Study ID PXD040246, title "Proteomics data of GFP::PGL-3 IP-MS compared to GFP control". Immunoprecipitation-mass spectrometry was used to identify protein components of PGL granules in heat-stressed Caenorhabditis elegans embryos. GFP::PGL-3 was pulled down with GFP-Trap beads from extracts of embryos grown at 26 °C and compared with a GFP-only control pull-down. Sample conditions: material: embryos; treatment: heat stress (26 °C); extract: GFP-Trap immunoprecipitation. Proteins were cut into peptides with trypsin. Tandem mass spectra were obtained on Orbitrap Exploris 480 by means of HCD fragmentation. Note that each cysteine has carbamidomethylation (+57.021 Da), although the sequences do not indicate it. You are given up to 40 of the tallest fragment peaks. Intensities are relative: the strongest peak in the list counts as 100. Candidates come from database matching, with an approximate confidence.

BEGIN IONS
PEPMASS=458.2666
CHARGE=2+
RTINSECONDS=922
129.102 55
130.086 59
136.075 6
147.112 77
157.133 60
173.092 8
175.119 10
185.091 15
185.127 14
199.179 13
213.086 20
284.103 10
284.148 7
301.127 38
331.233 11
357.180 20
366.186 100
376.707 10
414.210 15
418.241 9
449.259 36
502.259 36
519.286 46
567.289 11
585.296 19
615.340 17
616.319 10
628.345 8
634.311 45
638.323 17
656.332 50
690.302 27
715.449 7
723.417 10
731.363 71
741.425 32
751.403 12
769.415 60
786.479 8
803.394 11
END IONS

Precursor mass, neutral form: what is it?
Computed: 914.519 Da. Method: (m/z − 1.00728) × 2.

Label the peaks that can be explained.
129.102  y(1)-18
130.086  y(1)-17
147.112  y(1)
173.092  a(2)
284.148  b(5)-18^2
331.233  y(3)
449.259  precursor-18^2
567.289  b(5)-18
585.296  b(5)
638.323  b(6)-18
656.332  b(6)
715.449  y(6)
741.425  a(7)
751.403  b(7)-18
769.415  b(7)
786.479  y(7)

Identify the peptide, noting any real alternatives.
1. EAIRDAIK - 0.99

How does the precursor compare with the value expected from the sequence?
We calculate m/z 458.2665, so the error is +0.1 ppm.

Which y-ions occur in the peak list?
y1, y3, y6 and y7.

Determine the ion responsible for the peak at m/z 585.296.
Ion b(5) is the peak at m/z 585.296: the first 5 residues (EAIRD), charge 1+.